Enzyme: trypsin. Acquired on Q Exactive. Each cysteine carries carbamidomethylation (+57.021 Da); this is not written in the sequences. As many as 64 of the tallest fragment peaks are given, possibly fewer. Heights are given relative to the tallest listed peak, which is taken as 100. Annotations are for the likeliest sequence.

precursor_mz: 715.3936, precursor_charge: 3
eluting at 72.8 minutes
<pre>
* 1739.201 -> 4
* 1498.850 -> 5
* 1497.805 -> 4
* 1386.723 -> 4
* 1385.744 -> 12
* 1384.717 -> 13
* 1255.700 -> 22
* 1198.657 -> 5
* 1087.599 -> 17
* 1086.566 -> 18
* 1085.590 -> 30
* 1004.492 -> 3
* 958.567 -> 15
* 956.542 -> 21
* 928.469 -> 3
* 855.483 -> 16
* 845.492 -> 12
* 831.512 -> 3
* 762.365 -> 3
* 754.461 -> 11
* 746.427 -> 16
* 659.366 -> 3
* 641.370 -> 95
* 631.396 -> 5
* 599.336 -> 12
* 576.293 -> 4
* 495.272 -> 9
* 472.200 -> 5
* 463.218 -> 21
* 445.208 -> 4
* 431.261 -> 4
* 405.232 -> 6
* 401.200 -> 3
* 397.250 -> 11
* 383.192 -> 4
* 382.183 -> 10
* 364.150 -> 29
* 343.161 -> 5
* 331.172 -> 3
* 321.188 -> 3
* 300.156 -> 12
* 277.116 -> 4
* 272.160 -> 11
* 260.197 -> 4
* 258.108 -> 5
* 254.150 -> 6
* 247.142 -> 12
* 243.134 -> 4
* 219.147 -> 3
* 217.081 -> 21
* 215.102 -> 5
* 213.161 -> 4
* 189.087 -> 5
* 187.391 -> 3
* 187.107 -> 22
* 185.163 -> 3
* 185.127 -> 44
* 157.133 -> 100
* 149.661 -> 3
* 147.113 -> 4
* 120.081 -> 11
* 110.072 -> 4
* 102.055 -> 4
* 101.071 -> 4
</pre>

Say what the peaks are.
| m/z | ion |
|---|---|
| 147.113 | y1 +K |
| 260.197 | y2 +L |
| 397.250 | y3 +H |
| 641.370 | y5 +PF |
| 321.188 | y5++ |
| 754.461 | y6 +I |
| 956.542 | y8 +TT |
| 1085.590 | y9 +E |
| 1198.657 | y10 +I |
| 1255.700 | y11 +G |
| 1384.717 | y12 +E |
| 1497.805 | y13 +I |
| 185.127 | b2 +AL |
| 272.160 | b3 +S |
| 401.200 | b4 +E |
| 254.150 | b3-H2O |
| 383.192 | b4-H2O |
| 928.469 | b9-H2O |
| 157.133 | a2 |
| 189.087 | int. SE-CO |
| 217.081 | int. SE |
| 219.147 | int. FV-CO |
| 243.134 | int. IE |
| 247.142 | int. FV |
| 277.116 | int. EF |
| 300.156 | int. IEG |
| 382.183 | int. PFH |
| 463.218 | int. SEFV |
| 102.055 | imm E |
| 110.072 | imm H |
| 120.081 | imm F |

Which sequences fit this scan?
#1 ALSEFVIEGIETTIPFHLK: very strong

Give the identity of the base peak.
m/z 157.133 is assigned as a2, that is, the first 2 residues (AL), charge 1+, minus CO.

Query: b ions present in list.
b2, b3 and b4.

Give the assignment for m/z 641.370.
What appears at m/z 641.370 is y5, namely the last 5 residues (PFHLK), charge 1+.

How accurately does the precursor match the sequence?
Error +1.1 ppm vs. calculated m/z 715.3928.